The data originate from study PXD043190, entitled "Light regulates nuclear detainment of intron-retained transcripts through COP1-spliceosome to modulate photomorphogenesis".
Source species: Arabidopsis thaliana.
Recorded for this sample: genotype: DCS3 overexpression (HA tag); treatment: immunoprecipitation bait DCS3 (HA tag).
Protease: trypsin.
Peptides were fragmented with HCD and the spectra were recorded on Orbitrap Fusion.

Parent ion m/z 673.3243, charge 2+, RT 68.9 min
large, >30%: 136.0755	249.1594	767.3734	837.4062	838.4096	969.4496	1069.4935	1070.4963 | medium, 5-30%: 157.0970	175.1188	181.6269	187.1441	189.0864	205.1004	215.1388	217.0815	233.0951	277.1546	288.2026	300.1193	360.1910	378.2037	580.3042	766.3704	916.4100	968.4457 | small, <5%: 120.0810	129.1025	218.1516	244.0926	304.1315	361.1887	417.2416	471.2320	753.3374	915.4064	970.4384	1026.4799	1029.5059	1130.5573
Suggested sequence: YITMAGEYELR
Confidence in the match: confident
PTMs: none | Mass error: -3.2 ppm | Share of listed intensity explained: 55% | Cleavages seen: 8 of 10 | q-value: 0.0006 | Neutral mass: 1344.634 Da
Labelled peaks:
175.12 → y(1)+
288.20 → y(2)+
417.24 → y(3)+
580.30 → y(4)+
766.37 → y(6)+
837.41 → y(7)+
968.45 → y(8)+
1069.49 → y(9)+
277.15 → b(2)+
378.20 → b(3)+
360.19 → b(3)-H2O+
249.16 → a(2)+
187.14 → IT-CO internal
205.10 → TM-CO internal
215.14 → IT internal
233.10 → TM internal
304.13 → TMA internal
136.08 → imm(Y)